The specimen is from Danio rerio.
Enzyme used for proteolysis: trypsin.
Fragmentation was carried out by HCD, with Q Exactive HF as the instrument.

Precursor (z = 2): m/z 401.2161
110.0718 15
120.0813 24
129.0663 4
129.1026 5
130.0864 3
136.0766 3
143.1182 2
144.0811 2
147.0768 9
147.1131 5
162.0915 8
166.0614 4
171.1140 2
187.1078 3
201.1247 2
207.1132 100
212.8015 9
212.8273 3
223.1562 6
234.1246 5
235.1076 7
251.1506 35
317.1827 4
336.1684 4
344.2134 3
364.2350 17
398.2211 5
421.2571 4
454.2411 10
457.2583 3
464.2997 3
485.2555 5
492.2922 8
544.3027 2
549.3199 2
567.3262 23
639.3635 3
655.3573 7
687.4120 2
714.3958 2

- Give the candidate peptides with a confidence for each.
  SFLHLGAG
Conf.: 99%

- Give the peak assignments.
  110.0718 immonium H
120.0813 immonium F
129.0663 y2-H2O
143.1182 internal LG-CO
147.0768 y2
171.1140 internal LG
207.1132 a2
223.1562 internal LH-CO
234.1246 b4-H2O^2
235.1076 b2
251.1506 internal LH
317.1827 y4
364.2350 internal LHL
398.2211 internal FLH
421.2571 internal LHLG
454.2411 y5
457.2583 a4
485.2555 b4
567.3262 y6
655.3573 b6
714.3958 y7

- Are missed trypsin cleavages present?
  Count: 0.

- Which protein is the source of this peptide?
  V-type proton ATPase proteolipid subunit (atp6v0ca, F1QSP4), residues 87 to 94; the same sequence is also encoded elsewhere (other genes: 1).

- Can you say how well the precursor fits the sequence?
  Compared with the calculated m/z (401.2163), the error amounts to -0.5 ppm.